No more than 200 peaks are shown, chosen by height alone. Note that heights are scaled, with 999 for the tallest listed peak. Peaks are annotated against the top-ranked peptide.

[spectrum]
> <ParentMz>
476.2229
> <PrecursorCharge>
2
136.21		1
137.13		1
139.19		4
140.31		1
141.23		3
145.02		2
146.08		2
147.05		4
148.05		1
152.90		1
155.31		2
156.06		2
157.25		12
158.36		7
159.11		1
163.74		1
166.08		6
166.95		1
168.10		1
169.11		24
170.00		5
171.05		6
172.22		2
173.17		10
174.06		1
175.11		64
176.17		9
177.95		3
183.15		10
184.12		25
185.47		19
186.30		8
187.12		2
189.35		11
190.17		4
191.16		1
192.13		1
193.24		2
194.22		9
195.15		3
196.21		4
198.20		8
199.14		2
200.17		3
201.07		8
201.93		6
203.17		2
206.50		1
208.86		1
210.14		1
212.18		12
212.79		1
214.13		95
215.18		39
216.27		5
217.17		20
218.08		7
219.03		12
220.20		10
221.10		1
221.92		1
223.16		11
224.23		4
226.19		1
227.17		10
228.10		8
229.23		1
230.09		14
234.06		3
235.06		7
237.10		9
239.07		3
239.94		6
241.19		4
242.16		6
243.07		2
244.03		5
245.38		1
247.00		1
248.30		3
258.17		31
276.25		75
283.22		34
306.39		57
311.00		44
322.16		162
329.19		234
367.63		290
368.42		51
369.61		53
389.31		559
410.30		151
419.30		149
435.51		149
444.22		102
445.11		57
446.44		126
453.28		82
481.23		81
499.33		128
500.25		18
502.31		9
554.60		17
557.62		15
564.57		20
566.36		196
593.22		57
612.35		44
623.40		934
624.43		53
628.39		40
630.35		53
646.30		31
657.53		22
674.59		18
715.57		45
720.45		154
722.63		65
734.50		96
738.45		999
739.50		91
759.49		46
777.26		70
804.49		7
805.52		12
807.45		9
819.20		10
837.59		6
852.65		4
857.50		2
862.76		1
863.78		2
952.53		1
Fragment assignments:
m/z 175.11: y1
m/z 214.13: b3
m/z 322.16: y2
m/z 329.19: b4
m/z 410.30: y7-H2O 2+
m/z 419.30: y7 2+
m/z 453.28: y3
m/z 481.23: b6-H2O
m/z 499.33: b6
m/z 500.25: b6 isotope
m/z 566.36: y4
m/z 612.35: b7-H2O
m/z 623.40: y5
m/z 624.43: y5 isotope
m/z 630.35: b7
m/z 720.45: y6-H2O
m/z 738.45: y6
m/z 739.50: y6 isotope
m/z 759.49: b8-H2O
m/z 777.26: b8
Candidate peptides:
1) GGVDGLMM[+15.9949]R	80%
2) GGVDGLM[+15.9949]MR	20%
The site of the modification is ambiguous.

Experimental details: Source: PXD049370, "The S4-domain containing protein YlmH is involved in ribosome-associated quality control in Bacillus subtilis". Species of origin: Bacillus subtilis subsp. subtilis str. 168. Sample details: strain: 168; material: cells; medium: LB; extract: anti-FLAG affinity pull-down, in-gel tryptic digest. Digestion of the proteins employed trypsin. Data were collected on Q Exactive Plus. Fragment m/z values are accurate only to about 0.5.